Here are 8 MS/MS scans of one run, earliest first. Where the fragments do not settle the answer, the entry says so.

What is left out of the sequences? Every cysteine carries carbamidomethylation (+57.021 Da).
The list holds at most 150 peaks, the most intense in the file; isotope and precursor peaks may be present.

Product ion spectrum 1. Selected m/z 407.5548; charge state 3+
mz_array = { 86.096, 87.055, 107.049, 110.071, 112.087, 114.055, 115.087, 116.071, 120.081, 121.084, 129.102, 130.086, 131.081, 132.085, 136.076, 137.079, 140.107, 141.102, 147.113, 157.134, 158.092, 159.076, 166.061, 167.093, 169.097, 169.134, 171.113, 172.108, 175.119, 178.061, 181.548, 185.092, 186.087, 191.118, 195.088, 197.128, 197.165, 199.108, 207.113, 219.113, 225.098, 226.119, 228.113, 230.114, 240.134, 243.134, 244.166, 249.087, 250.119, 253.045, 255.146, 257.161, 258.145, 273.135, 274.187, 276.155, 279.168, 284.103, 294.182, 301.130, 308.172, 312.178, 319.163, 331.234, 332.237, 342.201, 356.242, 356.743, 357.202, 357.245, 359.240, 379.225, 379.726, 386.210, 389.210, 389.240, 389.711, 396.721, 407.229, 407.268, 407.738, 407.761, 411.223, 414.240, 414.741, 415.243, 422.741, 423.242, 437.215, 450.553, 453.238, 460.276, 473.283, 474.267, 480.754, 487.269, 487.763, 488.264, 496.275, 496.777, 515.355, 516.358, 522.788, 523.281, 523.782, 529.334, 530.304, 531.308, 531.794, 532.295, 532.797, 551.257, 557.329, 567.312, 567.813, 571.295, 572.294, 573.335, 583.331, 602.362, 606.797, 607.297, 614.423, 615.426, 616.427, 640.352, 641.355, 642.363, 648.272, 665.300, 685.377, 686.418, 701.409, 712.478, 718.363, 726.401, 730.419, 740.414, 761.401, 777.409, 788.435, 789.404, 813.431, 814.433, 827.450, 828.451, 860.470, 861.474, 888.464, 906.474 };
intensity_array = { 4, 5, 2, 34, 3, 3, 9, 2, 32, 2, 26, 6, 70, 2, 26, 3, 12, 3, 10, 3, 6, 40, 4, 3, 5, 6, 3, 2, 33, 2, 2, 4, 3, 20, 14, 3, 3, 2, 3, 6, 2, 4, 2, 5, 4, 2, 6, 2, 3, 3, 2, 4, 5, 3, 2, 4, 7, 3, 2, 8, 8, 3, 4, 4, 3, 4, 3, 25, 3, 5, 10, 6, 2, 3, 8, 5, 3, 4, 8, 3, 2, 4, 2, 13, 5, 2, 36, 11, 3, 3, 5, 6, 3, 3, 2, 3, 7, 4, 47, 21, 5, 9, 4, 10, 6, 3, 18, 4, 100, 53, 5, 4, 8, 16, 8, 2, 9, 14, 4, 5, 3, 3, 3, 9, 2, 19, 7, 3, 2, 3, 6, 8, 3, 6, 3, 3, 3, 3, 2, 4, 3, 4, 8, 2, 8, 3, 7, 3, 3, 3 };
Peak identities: 175.119 y1 +R, 274.187 y2 +V, 473.283 y4 +AQ, 530.304 y5 +G, 379.225 y7^2+ +GR[Methyl], 422.741 y8^2+ +S, 496.275 y9^2+ +F, 531.794 y10^2+ +A, 567.312 y11^2+ +A, 159.076 b2 +SA, 230.114 b3 +A, 158.092 y1-17, 257.161 y2-17, 342.201 y6-17^2+, 740.414 y7-17, 827.450 y8-17, 487.269 y9-18^2+, 487.763 y9-17^2+, 522.788 y10-18^2+, 523.281 y10-17^2+, 131.081 a2, 191.118 int. AF-28, 219.113 int. AF, 112.087 Imm-R-17, 120.081 Imm-F, 121.084 Imm-F 13C, 132.085 a2 13C, 379.726 y7^2+ 13C, 423.242 y8^2+ 13C, 488.264 y9-17^2+ 13C, 496.777 y9^2+ 13C, 523.782 y10-17^2+ 13C, 531.308 y5 13C, 532.295 y10^2+ 13C, 532.797 y10^2+ 13C2, 567.813 y11^2+ 13C, 828.451 y8-17 13C
Proposed sequence: SAAFSGR[Methyl]GAQVR, probability 85% or none of these, probability 15%
Mods: methylation on R7; Error: +0.3 ppm; Share of listed intensity explained: 50%; Source protein: Keratin, type II cytoskeletal 7 (KRT7, P08729); Location: 14-25; Observed mass: 1219.643 Da

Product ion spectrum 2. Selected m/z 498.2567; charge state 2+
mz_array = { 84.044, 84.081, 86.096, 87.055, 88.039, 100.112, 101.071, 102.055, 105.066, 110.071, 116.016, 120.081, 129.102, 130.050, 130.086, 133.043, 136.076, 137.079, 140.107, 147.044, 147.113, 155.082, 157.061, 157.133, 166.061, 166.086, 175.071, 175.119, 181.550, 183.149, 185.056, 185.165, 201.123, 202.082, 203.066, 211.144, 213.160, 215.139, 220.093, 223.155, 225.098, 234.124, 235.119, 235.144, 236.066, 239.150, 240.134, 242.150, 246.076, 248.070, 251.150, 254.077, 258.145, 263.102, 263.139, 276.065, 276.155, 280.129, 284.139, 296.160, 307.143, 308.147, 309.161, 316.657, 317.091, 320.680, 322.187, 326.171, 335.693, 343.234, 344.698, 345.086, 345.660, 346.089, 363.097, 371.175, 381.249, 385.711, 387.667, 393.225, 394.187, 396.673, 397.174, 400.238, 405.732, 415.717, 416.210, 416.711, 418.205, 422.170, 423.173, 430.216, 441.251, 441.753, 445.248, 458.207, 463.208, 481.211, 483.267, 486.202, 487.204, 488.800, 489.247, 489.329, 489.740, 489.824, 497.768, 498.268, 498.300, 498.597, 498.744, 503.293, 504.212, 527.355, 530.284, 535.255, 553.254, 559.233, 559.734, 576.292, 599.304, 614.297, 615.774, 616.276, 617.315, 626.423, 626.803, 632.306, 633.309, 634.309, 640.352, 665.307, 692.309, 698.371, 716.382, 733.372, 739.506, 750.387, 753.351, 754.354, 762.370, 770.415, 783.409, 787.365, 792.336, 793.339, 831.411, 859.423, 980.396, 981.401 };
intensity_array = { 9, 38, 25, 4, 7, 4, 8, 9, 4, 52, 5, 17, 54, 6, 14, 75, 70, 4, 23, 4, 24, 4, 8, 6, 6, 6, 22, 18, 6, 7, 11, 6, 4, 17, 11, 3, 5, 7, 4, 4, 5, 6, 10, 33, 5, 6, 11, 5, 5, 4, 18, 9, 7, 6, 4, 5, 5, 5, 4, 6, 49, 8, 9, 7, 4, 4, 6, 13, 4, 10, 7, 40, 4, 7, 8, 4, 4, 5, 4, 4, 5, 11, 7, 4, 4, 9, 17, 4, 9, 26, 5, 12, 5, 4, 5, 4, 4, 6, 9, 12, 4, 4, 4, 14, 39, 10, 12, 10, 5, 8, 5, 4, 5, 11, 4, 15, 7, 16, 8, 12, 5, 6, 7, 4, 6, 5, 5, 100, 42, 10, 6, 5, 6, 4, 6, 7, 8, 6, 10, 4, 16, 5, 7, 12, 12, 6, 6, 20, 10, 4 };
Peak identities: 166.086 y1 +F, 280.129 y2 +N, 322.187 b2 +K[Propionyl]H, 393.225 b3 +A, 530.284 b4 +H, 617.315 b5 +S, 309.161 b5^2+, 716.382 b6 +V, 415.717 b7^2+ +N, 263.102 y2-17, 599.304 b5-18, 698.371 b6-18, 157.133 a1, 489.247 precursor-18^2+, 489.740 precursor-17^2+, 87.055 Imm-N, 110.071 Imm-H, 120.081 Imm-F
Proposed sequence: K[Propionyl]HAHSVNF, probability 30% or none of these, probability 70%
Observed mass: 994.499 Da

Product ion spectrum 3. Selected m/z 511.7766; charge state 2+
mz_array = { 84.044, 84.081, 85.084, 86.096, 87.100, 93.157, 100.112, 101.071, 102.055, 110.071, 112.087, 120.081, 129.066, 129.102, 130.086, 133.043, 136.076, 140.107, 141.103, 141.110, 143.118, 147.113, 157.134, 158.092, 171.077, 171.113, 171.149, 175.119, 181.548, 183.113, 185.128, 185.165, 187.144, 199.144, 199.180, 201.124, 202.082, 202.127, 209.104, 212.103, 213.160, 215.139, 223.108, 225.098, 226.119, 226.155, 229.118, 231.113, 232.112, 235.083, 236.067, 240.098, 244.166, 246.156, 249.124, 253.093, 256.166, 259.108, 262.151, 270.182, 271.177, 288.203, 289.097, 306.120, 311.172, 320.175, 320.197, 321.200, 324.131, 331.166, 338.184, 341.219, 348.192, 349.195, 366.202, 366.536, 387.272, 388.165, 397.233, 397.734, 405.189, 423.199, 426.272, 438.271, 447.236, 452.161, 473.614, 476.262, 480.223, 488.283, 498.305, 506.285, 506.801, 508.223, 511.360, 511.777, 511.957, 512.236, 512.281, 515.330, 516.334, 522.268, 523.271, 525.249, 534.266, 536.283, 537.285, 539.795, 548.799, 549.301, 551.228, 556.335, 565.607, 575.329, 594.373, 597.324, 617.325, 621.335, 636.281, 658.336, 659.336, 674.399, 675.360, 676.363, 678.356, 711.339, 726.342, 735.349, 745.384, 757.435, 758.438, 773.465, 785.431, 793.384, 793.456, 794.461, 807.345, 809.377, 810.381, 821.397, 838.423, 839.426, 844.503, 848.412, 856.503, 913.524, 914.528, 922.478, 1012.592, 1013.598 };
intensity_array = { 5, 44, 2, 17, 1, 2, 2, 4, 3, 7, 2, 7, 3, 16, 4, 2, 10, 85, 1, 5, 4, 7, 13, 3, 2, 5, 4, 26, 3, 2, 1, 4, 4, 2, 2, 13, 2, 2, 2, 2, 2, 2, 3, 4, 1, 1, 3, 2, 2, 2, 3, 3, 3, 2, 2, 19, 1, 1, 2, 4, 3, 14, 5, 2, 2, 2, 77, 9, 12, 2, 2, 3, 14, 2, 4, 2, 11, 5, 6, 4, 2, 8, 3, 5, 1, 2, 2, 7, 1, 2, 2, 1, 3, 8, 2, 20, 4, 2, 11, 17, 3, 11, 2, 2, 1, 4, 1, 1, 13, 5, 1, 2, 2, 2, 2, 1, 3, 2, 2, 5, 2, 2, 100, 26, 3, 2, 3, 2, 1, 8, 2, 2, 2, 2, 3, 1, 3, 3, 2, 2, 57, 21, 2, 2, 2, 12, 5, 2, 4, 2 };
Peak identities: 175.119 y1 +R, 288.203 y2 +I, 387.272 y3 +V, 515.330 y4 +Q, 675.360 y5 +C, 338.184 y5^2+, 838.423 y6 +Y, 348.192 b2 +K[Propionyl]Y, 508.223 b3 +C, 636.281 b4 +Q, 735.349 b5 +V, 158.092 y1-17, 271.177 y2-17, 498.305 y4-17, 658.336 y5-17, 821.397 y6-17, 331.166 b2-17, 157.134 a1, 320.197 a2, 480.223 a3, 511.777 precursor^2+, 185.165 int. VI-28, 213.160 int. VI, 289.097 int. CQ, 341.219 int. QVI, 388.165 int. CQV, 452.161 int. YCQ, 551.228 int. YCQV, 84.044 Imm-Q-17, 86.096 Imm-L/I, 101.071 Imm-Q, 112.087 Imm-R-17, 133.043 Imm-C(cam), 136.076 Imm-Y, 87.100 Imm-L/I 13C, 321.200 a2 13C, 349.195 b2 13C, 512.281 precursor^2+ 13C, 516.334 y4 13C, 659.336 y5-17 13C, 676.363 y5 13C, 839.426 y6 13C
Proposed sequence: K[Propionyl]YCQVIR, probability 85% or none of these, probability 15%
Mods: propionylation on K1; Error: +0.7 ppm; Share of listed intensity explained: 51%; Source protein: Large ribosomal subunit protein uL3 (RPL3, P39023); Location: 155-161; Observed mass: 1021.539 Da

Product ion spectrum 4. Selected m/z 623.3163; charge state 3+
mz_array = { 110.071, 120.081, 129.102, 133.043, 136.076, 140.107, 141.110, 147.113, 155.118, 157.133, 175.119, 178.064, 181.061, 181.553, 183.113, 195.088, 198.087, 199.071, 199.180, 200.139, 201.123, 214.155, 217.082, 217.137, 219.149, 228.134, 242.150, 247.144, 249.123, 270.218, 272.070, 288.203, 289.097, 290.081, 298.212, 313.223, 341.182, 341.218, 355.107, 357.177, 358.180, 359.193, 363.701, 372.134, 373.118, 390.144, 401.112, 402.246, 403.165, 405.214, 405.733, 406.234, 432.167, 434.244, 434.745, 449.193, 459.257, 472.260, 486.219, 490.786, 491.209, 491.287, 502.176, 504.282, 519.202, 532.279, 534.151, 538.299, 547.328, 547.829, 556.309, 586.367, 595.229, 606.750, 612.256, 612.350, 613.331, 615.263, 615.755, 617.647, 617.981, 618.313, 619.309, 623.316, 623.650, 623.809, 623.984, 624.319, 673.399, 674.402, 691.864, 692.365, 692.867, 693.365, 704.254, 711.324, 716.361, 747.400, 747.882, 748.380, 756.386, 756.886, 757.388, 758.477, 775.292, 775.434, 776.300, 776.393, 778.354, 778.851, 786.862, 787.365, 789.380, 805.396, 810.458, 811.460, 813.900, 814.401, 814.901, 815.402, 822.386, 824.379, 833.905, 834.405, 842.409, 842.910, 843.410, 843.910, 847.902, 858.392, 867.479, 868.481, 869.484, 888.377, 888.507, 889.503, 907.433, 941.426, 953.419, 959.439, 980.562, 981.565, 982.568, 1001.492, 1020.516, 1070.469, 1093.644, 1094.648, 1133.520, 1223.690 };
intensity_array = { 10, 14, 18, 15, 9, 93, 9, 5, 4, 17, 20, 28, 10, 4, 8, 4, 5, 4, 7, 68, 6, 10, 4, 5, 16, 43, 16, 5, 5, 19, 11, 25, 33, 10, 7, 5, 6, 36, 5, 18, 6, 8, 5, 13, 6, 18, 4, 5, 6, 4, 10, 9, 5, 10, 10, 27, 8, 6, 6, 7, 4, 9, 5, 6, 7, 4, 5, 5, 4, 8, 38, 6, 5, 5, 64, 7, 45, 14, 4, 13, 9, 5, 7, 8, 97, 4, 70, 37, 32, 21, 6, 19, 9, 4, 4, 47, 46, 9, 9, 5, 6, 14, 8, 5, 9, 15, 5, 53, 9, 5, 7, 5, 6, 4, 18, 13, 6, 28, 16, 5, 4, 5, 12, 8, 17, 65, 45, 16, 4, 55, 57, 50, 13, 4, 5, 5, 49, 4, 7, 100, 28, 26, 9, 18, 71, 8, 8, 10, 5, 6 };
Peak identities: 175.119 y1 +R, 288.203 y2 +I, 402.246 y3 +N, 586.367 y4 +K[Propionyl], 673.399 y5 +S, 810.458 y6 +H, 405.733 y6^2+, 867.479 y7 +G, 434.244 y7^2+, 980.562 y8 +L, 490.786 y8^2+, 1093.644 y9 +L, 547.328 y9^2+, 691.864 y11^2+ +CE, 756.386 y12^2+ +E, 813.900 y13^2+ +D, 842.409 y14^2+ +G, 242.150 b2 +K[Propionyl]G, 357.177 b3 +D, 486.219 b4 +E, 775.292 b6 +CE, 888.377 b7 +L, 157.133 a1, 214.155 a2, 623.316 precursor^3+, 403.165 int. CEL, 534.151 int. DECE, 110.071 Imm-H, 133.043 Imm-C(cam), 358.180 b3 13C, 406.234 y6^2+ 13C, 434.745 y7^2+ 13C, 491.287 y8^2+ 13C, 674.402 y5 13C, 776.300 b6 13C, 811.460 y6 13C, 868.481 y7 13C, 869.484 y7 13C2, 981.565 y8 13C, 982.568 y8 13C2, 1094.648 y9 13C
Proposed sequence: K[Propionyl]GDECELLGHSK[Propionyl]NIR, probability 85% or none of these, probability 15%
Mods: propionylation on K1 and propionylation on K12; Error: +0.7 ppm; Share of listed intensity explained: 23%; Source protein: Elongation factor Tu, mitochondrial (TUFM, P49411); Location: 289-303; Observed mass: 1866.927 Da

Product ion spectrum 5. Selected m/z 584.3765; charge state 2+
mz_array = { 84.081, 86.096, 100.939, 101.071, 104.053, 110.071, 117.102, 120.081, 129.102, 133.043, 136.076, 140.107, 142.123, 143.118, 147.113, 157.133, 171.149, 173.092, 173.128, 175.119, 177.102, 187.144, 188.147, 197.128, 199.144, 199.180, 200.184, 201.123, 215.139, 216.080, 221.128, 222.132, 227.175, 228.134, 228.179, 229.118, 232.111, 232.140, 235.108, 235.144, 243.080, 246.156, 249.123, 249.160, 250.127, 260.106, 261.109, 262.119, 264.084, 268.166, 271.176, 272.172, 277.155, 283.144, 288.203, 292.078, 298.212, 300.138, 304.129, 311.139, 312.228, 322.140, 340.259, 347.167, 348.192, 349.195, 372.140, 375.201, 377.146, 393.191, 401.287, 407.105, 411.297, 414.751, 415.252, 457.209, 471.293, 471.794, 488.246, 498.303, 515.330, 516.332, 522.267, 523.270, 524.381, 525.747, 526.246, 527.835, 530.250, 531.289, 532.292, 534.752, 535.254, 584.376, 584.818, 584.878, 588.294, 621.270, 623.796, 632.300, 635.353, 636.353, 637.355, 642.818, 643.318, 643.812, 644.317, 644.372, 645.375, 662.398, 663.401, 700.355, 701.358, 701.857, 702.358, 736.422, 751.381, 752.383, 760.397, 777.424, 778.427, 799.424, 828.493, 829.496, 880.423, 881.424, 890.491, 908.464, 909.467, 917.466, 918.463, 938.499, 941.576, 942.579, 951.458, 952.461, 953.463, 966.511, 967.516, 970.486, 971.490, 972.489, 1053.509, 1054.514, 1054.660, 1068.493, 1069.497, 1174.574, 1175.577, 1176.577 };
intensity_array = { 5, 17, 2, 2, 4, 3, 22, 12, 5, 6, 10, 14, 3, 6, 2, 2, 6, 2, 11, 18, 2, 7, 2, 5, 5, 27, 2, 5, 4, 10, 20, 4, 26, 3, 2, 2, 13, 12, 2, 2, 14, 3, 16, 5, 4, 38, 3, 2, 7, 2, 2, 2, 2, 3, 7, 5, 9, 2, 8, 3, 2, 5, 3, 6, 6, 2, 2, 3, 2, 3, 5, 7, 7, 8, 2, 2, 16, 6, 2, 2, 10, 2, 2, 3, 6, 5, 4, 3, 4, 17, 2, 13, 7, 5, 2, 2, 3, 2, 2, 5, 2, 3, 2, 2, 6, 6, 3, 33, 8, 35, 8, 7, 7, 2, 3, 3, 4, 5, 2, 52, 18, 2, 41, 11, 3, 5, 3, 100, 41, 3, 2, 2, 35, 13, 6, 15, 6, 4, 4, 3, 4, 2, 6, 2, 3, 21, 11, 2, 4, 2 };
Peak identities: 175.119 y1 +R, 232.140 y2 +G, 347.167 y3 +D, 531.289 y4 +K[Propionyl], 644.372 y5 +L, 828.493 y6 +K[Propionyl], 414.751 y6^2+, 941.576 y7 +I, 471.293 y7^2+, 1054.660 y8 +L, 527.835 y8^2+, 227.175 b2 +LL, 340.259 b3 +I, 524.381 b4 +K[Propionyl], 411.297 b6^2+ +LK[Propionyl], 199.180 a2, 584.376 precursor^2+, 86.096 Imm-L/I, 200.184 a2 13C, 228.179 b2 13C, 415.252 y6^2+ 13C, 471.794 y7^2+ 13C, 532.292 y4 13C, 584.878 precursor^2+ 13C, 645.375 y5 13C, 829.496 y6 13C, 942.579 y7 13C
Proposed sequence: LLIK[Propionyl]LK[Propionyl]DGR, probability 90%
Mods: propionylation on K4 and propionylation on K6; Error: -0.2 ppm; Share of listed intensity explained: 28%; Source protein: Apoptosis-inducing factor 1, mitochondrial (AIFM1, O95831); Location: 379-387; Observed mass: 1166.738 Da

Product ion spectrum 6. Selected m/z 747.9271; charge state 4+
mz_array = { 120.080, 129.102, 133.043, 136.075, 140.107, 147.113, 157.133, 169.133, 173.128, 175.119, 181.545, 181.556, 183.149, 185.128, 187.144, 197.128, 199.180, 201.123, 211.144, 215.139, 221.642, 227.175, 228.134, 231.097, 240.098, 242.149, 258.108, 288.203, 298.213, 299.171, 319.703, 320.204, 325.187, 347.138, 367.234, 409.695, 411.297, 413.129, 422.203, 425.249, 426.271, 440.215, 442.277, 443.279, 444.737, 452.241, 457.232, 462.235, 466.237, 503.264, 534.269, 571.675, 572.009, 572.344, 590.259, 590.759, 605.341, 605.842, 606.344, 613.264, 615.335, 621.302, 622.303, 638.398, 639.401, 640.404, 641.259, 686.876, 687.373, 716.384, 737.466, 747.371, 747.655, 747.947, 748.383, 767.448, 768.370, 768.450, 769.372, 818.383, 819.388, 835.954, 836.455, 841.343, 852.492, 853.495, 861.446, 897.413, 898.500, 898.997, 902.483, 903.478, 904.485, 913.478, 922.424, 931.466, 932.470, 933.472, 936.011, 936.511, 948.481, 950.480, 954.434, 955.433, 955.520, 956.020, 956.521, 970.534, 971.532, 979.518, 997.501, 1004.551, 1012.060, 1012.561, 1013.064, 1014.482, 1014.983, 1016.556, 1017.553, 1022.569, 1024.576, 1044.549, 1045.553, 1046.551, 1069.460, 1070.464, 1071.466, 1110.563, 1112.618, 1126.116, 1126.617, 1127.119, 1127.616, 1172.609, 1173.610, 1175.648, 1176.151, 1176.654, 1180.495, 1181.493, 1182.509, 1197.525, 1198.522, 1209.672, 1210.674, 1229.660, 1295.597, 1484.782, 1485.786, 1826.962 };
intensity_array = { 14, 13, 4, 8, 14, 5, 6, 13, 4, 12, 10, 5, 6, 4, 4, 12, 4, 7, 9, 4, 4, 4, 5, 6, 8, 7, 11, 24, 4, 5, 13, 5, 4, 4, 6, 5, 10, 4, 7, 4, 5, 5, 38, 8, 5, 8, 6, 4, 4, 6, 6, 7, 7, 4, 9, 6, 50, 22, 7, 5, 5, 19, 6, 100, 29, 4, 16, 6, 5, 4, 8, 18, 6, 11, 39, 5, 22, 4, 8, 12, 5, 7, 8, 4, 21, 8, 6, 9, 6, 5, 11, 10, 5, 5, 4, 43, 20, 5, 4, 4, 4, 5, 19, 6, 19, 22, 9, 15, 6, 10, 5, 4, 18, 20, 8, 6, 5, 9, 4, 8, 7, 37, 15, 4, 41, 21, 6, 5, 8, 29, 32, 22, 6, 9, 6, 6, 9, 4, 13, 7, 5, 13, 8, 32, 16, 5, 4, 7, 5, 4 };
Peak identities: 175.119 y1 +R, 442.277 y4 +PVA, 221.642 y4^2+, 638.398 y6 +PV, 319.703 y6^2+, 737.466 y7 +V, 852.492 y8 +D, 426.271 b4, 767.448 b7 +PIM, 1022.569 b10 +PAS, 898.500 b17^2+, 955.520 b18^2+ +N, 1012.060 b19^2+ +L, 1126.116 b21^2+ +LD, 1175.648 b22^2+ +V, 425.249 y4-17, 1004.551 b10-18, 1229.660 b12-18, 615.335 b12-18^2+, 367.234 int. VPVA, 320.204 y6^2+ 13C, 443.279 y4 13C, 639.401 y6 13C, 640.404 y6 13C2, 768.450 b7 13C, 853.495 y8 13C, 898.997 b17^2+ 13C, 956.020 b18^2+ 13C, 956.521 b18^2+ 13C2, 1012.561 b19^2+ 13C, 1013.064 b19^2+ 13C2, 1126.617 b21^2+ 13C, 1127.119 b21^2+ 13C2, 1127.616 b21^2+ 13C3, 1176.151 b22^2+ 13C, 1176.654 b22^2+ 13C2
Proposed sequence: SKPIPIMPASPQK[Propionyl]GHAVNLLDVPVPVAR isolated at M+1, probability 40% or none of these, probability 60%
Observed mass: 2987.679 Da (M+1 peak)

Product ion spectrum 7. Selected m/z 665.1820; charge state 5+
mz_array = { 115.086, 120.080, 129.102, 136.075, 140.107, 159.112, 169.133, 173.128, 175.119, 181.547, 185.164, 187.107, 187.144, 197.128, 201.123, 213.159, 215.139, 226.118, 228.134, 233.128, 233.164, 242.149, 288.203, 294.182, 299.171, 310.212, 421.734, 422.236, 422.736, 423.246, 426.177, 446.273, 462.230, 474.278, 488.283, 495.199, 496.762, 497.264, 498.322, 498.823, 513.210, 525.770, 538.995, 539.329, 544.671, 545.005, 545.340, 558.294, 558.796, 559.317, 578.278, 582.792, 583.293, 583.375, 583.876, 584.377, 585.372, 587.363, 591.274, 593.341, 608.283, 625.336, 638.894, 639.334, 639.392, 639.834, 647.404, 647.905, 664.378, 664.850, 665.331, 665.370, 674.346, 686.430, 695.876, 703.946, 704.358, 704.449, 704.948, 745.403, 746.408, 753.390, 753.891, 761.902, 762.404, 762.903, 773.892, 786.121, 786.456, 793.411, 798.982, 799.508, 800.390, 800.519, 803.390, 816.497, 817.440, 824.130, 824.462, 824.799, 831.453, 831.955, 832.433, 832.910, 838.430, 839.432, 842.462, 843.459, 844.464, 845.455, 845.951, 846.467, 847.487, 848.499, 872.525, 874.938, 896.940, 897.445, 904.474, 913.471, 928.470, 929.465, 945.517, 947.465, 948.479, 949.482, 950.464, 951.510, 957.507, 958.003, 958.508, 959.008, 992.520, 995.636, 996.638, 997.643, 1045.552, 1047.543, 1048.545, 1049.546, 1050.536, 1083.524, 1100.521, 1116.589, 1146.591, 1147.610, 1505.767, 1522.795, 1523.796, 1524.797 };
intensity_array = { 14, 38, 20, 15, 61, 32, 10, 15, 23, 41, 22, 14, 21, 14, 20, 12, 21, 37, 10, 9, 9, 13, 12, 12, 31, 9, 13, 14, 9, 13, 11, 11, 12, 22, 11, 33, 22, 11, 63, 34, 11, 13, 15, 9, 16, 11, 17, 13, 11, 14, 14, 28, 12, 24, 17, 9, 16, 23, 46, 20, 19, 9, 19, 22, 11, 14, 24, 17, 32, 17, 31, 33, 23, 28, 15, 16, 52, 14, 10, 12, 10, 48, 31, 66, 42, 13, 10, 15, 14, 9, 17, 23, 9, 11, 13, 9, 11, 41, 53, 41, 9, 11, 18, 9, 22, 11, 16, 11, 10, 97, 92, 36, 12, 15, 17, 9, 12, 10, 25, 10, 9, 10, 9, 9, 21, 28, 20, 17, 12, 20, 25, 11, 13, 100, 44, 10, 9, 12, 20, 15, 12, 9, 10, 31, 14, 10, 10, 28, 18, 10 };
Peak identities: 175.119 y1 +R, 474.278 y4 +GNK, 587.363 y5 +L, 294.182 y5^2+, 686.430 y6 +V, 799.508 y7 +L, 995.636 y9 +PV, 498.322 y9^2+, 583.375 y11^2+ +GI, 647.404 y12^2+ +Q, 703.946 y13^2+ +L, 816.497 y15^2+ +PQ, 544.671 y15^3+, 800.390 b7, 913.471 b8 +L, 1050.536 b9 +H, 525.770 b9^2+, 582.792 b10^2+ +N, 639.334 b11^2+ +L, 695.876 b12^2+ +L, 1505.767 b13 +D, 753.390 b13^2+, 845.455 b14^2+ +K[Propionyl], 958.003 b16^2+ +PQ, 638.894 y12-17^2+, 215.139 a2, 299.171 int. LQG, 310.212 int. IPV, 498.823 y9^2+ 13C, 545.005 y15^3+ 13C, 545.340 y15^3+ 13C2, 583.293 b10^2+ 13C, 583.876 y11^2+ 13C, 584.377 y11^2+ 13C2, 639.392 y12-17^2+ 13C, 639.834 b11^2+ 13C, 647.905 y12^2+ 13C, 704.449 y13^2+ 13C, 704.948 y13^2+ 13C2, 753.891 b13^2+ 13C, 845.951 b14^2+ 13C, 958.508 b16^2+ 13C, 959.008 b16^2+ 13C2, 996.638 y9 13C, 997.643 y9 13C2
Proposed sequence: IEASRNELHNLLDK[Propionyl]PQLQGIPVLVLGNKR isolated at M+1, probability 90%
Mods: propionylation on K14; Share of listed intensity explained: 37%; Source protein: ADP-ribosylation factor-like protein 8B (ARL8B, Q9NVJ2); Location: 104-132; Observed mass: 3320.874 Da (M+1 peak)

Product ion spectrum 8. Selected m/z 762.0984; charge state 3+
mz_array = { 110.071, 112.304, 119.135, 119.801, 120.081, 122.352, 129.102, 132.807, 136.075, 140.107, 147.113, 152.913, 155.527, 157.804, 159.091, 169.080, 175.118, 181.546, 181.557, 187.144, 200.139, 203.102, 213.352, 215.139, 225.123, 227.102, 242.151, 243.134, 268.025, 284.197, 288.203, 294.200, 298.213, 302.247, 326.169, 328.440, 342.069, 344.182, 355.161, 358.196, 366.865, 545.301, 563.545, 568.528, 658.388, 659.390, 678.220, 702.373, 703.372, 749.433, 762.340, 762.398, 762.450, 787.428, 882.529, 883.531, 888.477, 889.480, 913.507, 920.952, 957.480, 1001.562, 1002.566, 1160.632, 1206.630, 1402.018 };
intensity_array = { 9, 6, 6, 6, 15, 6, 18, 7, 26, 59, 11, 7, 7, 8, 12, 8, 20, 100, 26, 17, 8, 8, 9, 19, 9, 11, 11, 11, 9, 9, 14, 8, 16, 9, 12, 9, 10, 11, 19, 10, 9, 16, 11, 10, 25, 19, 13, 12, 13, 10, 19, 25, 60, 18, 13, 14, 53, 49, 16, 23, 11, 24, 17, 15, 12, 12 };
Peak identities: 175.118 y1 +R, 288.203 y2 +L, 545.301 y4 +EQ, 658.388 y5 +L, 787.428 y6 +E, 888.477 y7 +T, 1001.562 y8 +L, 215.139 b2 +IT, 344.182 b3 +E, 882.529 b7, 326.169 b3-18, 187.144 a2, 659.390 y5 13C, 883.531 b7 13C, 889.480 y7 13C, 1002.566 y8 13C
Proposed sequence: ITELQLK[Propionyl]LESALTELEQLR isolated at M+1, probability 90%
Mods: propionylation on K7; Share of listed intensity explained: 31%; Source protein: Nucleoprotein TPR (TPR, P12270); Location: 576-594; Observed mass: 2283.273 Da (M+1 peak)

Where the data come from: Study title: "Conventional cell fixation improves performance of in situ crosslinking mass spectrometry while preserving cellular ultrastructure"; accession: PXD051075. Organisms in this study: Escherichia coli and Homo sapiens. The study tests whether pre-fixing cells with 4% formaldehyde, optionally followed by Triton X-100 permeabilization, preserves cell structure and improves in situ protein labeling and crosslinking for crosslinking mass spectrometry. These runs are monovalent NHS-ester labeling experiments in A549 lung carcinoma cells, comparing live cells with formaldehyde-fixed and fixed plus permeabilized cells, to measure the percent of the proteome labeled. The protease used was trypsin. Measured on Orbitrap Eclipse (HCD).